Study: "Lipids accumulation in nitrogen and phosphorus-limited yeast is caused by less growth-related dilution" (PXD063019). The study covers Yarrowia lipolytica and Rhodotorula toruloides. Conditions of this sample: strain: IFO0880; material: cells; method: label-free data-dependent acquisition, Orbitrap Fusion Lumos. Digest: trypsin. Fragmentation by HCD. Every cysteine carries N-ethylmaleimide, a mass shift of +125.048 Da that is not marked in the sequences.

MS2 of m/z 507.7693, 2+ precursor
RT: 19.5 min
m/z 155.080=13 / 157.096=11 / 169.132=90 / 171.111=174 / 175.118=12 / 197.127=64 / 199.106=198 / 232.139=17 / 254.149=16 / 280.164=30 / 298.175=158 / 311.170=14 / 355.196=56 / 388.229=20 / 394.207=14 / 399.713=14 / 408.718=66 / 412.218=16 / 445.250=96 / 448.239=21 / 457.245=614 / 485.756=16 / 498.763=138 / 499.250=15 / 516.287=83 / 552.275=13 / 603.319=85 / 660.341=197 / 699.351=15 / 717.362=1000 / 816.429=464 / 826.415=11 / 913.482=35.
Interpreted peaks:
y1 +R: 175.12
y2 +G: 232.14
y4 +GV: 388.23
y5 +G: 445.25
y6 +A: 516.29
y7 +S: 603.32
y8 +G: 660.34
y9 +G: 717.36
y10 +V: 816.43
y10^2+: 408.72
y11 +P: 913.48
y11^2+: 457.25
b2 +TP: 199.11
b3 +V: 298.18
b4 +G: 355.20
b5 +G: 412.22
b6 +S: 499.25
y9-H2O: 699.35
y10-H2O^2+: 399.71
y11-H2O^2+: 448.24
b3-H2O: 280.16
b5-H2O: 394.21
b7-H2O: 552.28
a2: 171.11
prec-H2O^2+: 498.76
int(VG): 157.10
int(PV-CO): 169.13
int(PV): 197.13
int(PVG): 254.15
int(PVGG): 311.17
Hits:
1. TPVGGSAGGVGR (confidence 0.99)
PTMs: none; Elemental formula: C41H71N15O15; Monoisotopic mass: 1013.5254 Da; Precursor mass error: -1.3 ppm; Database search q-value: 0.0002; Measured neutral mass: 1013.524 Da; Order not shown by the fragments: G9-V10